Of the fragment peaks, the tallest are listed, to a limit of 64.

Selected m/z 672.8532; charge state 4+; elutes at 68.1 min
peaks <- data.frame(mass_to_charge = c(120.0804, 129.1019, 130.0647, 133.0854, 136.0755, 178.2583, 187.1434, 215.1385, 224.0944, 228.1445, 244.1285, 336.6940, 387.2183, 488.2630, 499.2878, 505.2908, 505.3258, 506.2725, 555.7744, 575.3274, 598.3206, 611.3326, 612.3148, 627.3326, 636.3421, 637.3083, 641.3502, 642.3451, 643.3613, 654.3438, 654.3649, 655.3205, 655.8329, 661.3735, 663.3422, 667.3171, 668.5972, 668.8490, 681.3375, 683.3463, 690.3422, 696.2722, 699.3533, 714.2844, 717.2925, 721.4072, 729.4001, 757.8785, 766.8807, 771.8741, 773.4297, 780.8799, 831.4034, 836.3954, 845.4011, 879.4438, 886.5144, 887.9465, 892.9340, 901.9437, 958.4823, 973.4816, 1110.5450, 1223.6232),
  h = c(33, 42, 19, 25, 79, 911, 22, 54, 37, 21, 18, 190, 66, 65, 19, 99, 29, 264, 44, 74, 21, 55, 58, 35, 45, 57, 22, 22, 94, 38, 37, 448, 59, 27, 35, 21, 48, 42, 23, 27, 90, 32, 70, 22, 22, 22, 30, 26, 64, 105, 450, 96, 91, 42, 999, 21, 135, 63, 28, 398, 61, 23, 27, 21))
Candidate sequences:
1. ARPGFQQTSHLSSYEIITPWRLT (prob. 99%)
Molecular formula: C122H186N34O35
Calculated mass: 2687.3820 Da
Explained intensity: 53%
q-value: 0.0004
Protein's organism: Homo sapiens
Observed mass: 2687.384 Da
Peak assignments:
imm F	120.0804
imm Y	136.0755
y(2)-H2O	215.1385
b(2)	228.1445
y(5)++	336.6940
y(6)++	387.2183
b(10)++	555.7744
y(4)	575.3274
b(11)++	612.3148
y(5)-H2O	654.3649
b(12)++	655.8329
precursor-NH3++++	668.5972
precursor-NH3++++ isotope	668.8490
b(13)-H2O++	690.3422
b(13)++	699.3533
b(14)-H2O++	771.8741
y(6)	773.4297
b(14)++	780.8799
b(15)-H2O++	836.3954
b(15)++	845.4011
y(7)	886.5144
b(16)-H2O++	892.9340
b(16)++	901.9437
b(17)++	958.4823
b(9)	973.4816
b(10)	1110.5450
b(11)	1223.6232

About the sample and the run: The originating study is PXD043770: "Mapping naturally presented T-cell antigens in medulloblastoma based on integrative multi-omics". Sample organism: Homo sapiens. Sample conditions: material: brain tumor tissue; clinical group: medulloblastoma; extract: HLA class II immunoprecipitation (Tü39 and L243). These peptides were analyzed without prior protease digestion. Fragmentation was carried out by HCD, with Orbitrap Fusion Lumos as the instrument.